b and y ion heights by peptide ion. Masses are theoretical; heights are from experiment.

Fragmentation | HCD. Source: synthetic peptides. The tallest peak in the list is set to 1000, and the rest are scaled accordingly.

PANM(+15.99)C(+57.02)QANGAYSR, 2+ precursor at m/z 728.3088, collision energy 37
• 169.097 — 569 [b2]
• 175.119 — 306 [y1]
• 262.151 — 299 [y2]
• 283.140 — 779 [b3]
• 425.214 — 328 [y3]
• 430.175 — 123 [b4]
• 496.251 — 81 [y4]
• 553.273 — 636 [y5]
• 590.206 — 59 [b5]
• 667.316 — 729 [y6]
• 738.353 — 939 [y7]
• 866.411 — 669 [y8]
• 1026.442 — 1000 [y9]
• 1358.558 — 51 [y12]

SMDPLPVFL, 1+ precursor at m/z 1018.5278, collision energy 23
• 279.170 — 81 [y2]
• 334.107 — 17 [b3]
• 378.239 — 4 [y3]
• 431.159 — 73 [b4]
• 475.292 — 1000 [y4]
• 544.244 — 130 [b5]
• 588.376 — 18 [y5]
• 641.296 — 39 [b6]
• 685.428 — 263 [y6]
• 740.365 — 330 [b7]
• 800.455 — 79 [y7]
• 887.433 — 274 [b8]

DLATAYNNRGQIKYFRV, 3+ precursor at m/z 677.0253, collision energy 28
• 118.086 — 3 [y1]
• 229.118 — 707 [b2]
• 274.187 — 5 [y2]
• 300.155 — 271 [b3]
• 356.711 — 19 [y5^2]
• 401.203 — 98 [b4]
• 413.253 — 14 [y6^2]
• 421.256 — 15 [y3]
• 472.240 — 24 [b5]
• 505.793 — 7 [y8^2]
• 583.843 — 17 [y9^2]
• 584.319 — 66 [y4]
• 602.789 — 4 [b11^2]
• 635.304 — 8 [b6]
• 640.865 — 58 [y10^2]
• 659.331 — 13 [b12^2]
• 697.886 — 190 [y11^2]
• 712.414 — 47 [y5]
• 779.418 — 542 [y12^2]
• 814.936 — 643 [y13^2]
• 825.498 — 27 [y6]
• 865.460 — 956 [y14^2]
• 900.979 — 1000 [y15^2]
• 957.521 — 4 [y16^2]
• 1010.578 — 11 [y8]
• 1204.571 — 6 [b11]

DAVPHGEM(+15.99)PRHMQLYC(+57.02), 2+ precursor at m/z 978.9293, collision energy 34
• 179.048 — 698 [y1]
• 187.071 — 1000 [b2]
• 286.140 — 363 [b3]
• 342.112 — 536 [y2]
• 383.193 — 94 [b4]
• 455.196 — 98 [y3]
• 520.251 — 224 [b5]
• 553.756 — 99 [b10^2]
• 577.273 — 680 [b6]
• 622.285 — 166 [b11^2]
• 687.806 — 73 [b12^2]
• 706.315 — 249 [b7]
• 719.307 — 78 [y11^2]
• 751.835 — 194 [b13^2]
• 787.837 — 376 [y12^2]
• 808.377 — 63 [b14^2]
• 836.363 — 901 [y13^2]
• 851.354 — 74 [y6]
• 885.897 — 49 [y14^2]
• 889.909 — 100 [b15^2]
• 1104.508 — 432 [y8]
• 1251.543 — 178 [y9]
• 1374.604 — 674 [b12]
• 1380.586 — 86 [y10]
• 1437.607 — 482 [y11]
• 1574.666 — 125 [y12]
• 1671.719 — 244 [y13]

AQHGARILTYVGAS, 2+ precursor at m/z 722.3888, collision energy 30
• 106.050 — 87 [y1]
• 177.087 — 140 [y2]
• 200.103 — 129 [b2]
• 234.108 — 81 [y3]
• 333.177 — 117 [y4]
• 337.162 — 190 [b3]
• 367.706 — 47 [b7^2]
• 394.183 — 34 [b4]
• 424.248 — 143 [b8^2]
• 465.220 — 28 [b5]
• 474.772 — 768 [b9^2]
• 496.240 — 41 [y5]
• 556.304 — 1000 [b10^2]
• 605.838 — 450 [b11^2]
• 621.322 — 48 [b6]
• 622.841 — 208 [y12^2]
• 634.349 — 958 [b12^2]
• 669.867 — 260 [b13^2]
• 734.406 — 56 [b7]
• 847.490 — 200 [b8]
• 948.537 — 270 [b9]
• 979.557 — 26 [y9]
• 1050.594 — 36 [y10]
• 1107.616 — 216 [y11]
• 1111.601 — 460 [b10]
• 1210.669 — 204 [b11]
• 1244.675 — 162 [y12]
• 1267.691 — 141 [b12]

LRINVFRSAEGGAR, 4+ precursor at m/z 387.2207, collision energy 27
• 123.582 — 6 [y2^2]
• 135.600 — 3 [b2^2]
• 152.092 — 60 [y3^2]
• 175.119 — 114 [y1]
• 180.603 — 58 [y4^2]
• 245.124 — 4 [y5^2]
• 246.156 — 113 [y2]
• 249.163 — 55 [b4^2]
• 270.192 — 102 [b2]
• 298.698 — 10 [b5^2]
• 300.524 — 3 [b7^3]
• 303.178 — 179 [y3]
• 329.535 — 8 [b8^3]
• 350.521 — 5 [y10^3]
• 360.199 — 513 [y4]
• 372.232 — 2 [b6^2]
• 383.277 — 58 [b3]
• 402.210 — 176 [y8^2]
• 450.282 — 28 [b7^2]
• 475.744 — 1000 [y9^2]
• 478.264 — 182 [y13^3]
• 489.242 — 42 [y5]
• 493.798 — 90 [b8^2]
• 497.319 — 469 [b4]
• 525.278 — 181 [y10^2]
• 529.317 — 343 [b9^2]
• 560.279 — 8 [y6]
• 582.299 — 44 [y11^2]
• 593.838 — 145 [b10^2]
• 596.388 — 58 [b5]
• 622.349 — 29 [b11^2]
• 638.841 — 9 [y12^2]
• 647.311 — 26 [y7]
• 650.860 — 6 [b12^2]

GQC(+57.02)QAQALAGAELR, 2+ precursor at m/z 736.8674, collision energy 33
• 175.119 — 295 [y1]
• 186.087 — 404 [b2]
• 288.203 — 240 [y2]
• 346.118 — 329 [b3]
• 417.246 — 179 [y3]
• 474.177 — 53 [b4]
• 488.283 — 119 [y4]
• 545.214 — 168 [b5]
• 545.304 — 727 [y5]
• 616.341 — 983 [y6]
• 644.327 — 55 [y12^2]
• 673.272 — 30 [b6]
• 729.425 — 764 [y7]
• 744.309 — 47 [b7]
• 800.462 — 1000 [y8]
• 857.393 — 20 [b8]
• 928.521 — 785 [y9]
• 999.558 — 893 [y10]
• 1056.489 — 10 [b11]
• 1127.617 — 314 [y11]
• 1287.647 — 257 [y12]

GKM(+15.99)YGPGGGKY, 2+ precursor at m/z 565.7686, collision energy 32
• 182.081 — 102 [y1]
• 186.124 — 1000 [b2]
• 310.176 — 120 [y2]
• 333.159 — 112 [b3]
• 367.198 — 74 [y3]
• 424.219 — 88 [y4]
• 481.241 — 65 [y5]
• 496.222 — 67 [b4]
• 537.258 — 59 [y10^2]
• 553.244 — 46 [b5]

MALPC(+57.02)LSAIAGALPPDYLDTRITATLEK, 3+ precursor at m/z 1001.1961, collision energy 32
• 147.113 — 52 [y1]
• 203.085 — 176 [b2]
• 276.155 — 44 [y2]
• 316.169 — 64 [b3]
• 389.239 — 27 [y3]
• 490.287 — 36 [y4]
• 516.806 — 39 [y9^2]
• 573.252 — 31 [b5]
• 662.372 — 16 [y6]
• 686.336 — 32 [b6]
• 712.393 — 78 [y12^2]
• 773.368 — 28 [b7]
• 818.433 — 68 [y14^2]
• 844.406 — 45 [b8]
• 866.959 — 1000 [y15^2]
• 923.501 — 89 [y16^2]
• 987.531 — 152 [y18^2]
• 1023.049 — 157 [y19^2]
• 1032.605 — 101 [y9]
• 1079.591 — 56 [y20^2]
• 1115.110 — 51 [y21^2]
• 1147.632 — 27 [y10]
• 1158.626 — 56 [y22^2]
• 1343.710 — 62 [y25^2]
• 1423.779 — 57 [y12]
• 1635.859 — 64 [y14]
• 1732.912 — 194 [y15]

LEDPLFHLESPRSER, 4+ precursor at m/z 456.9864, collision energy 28
• 175.119 — 40 [y1]
• 243.134 — 190 [b2]
• 358.161 — 43 [b3]
• 366.193 — 35 [y6^2]
• 370.860 — 68 [y9^3]
• 419.883 — 62 [y10^3]
• 430.715 — 54 [y7^2]
• 457.577 — 124 [y11^3]
• 487.257 — 170 [y8^2]
• 489.928 — 1000 [y12^3]
• 528.271 — 601 [y13^3]
• 547.295 — 34 [y4]
• 555.786 — 365 [y9^2]
• 571.285 — 193 [y14^3]
• 629.320 — 455 [y10^2]
• 685.862 — 114 [y11^2]
• 734.389 — 129 [y12^2]

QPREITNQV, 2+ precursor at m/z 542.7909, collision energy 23
• 118.086 — 104 [y1]
• 246.145 — 689 [y2]
• 360.188 — 271 [y3]
• 420.222 — 1000 [b7^2]
• 484.251 — 943 [b8^2]
• 624.346 — 296 [b5]
• 725.394 — 398 [b6]
• 839.437 — 807 [b7]
• 967.496 — 196 [b8]

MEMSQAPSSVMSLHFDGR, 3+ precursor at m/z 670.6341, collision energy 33
• 175.119 — 92 [y1]
• 232.140 — 551 [y2]
• 261.090 — 1000 [b2]
• 316.151 — 19 [y5^2]
• 347.167 — 104 [y3]
• 392.131 — 115 [b3]
• 416.209 — 32 [y7^2]
• 481.729 — 73 [y8^2]
• 494.236 — 230 [y4]
• 574.779 — 120 [y10^2]
• 618.296 — 152 [y11^2]
• 631.295 — 441 [y5]
• 666.822 — 822 [y12^2]
• 678.259 — 38 [b6]
• 702.340 — 281 [y13^2]
• 744.379 — 217 [y6]
• 809.886 — 69 [y15^2]
• 831.411 — 497 [y7]
• 962.451 — 614 [y8]
• 1061.520 — 162 [y9]
• 1148.552 — 140 [y10]
• 1235.584 — 189 [y11]
• 1332.636 — 460 [y12]
• 1403.674 — 62 [y13]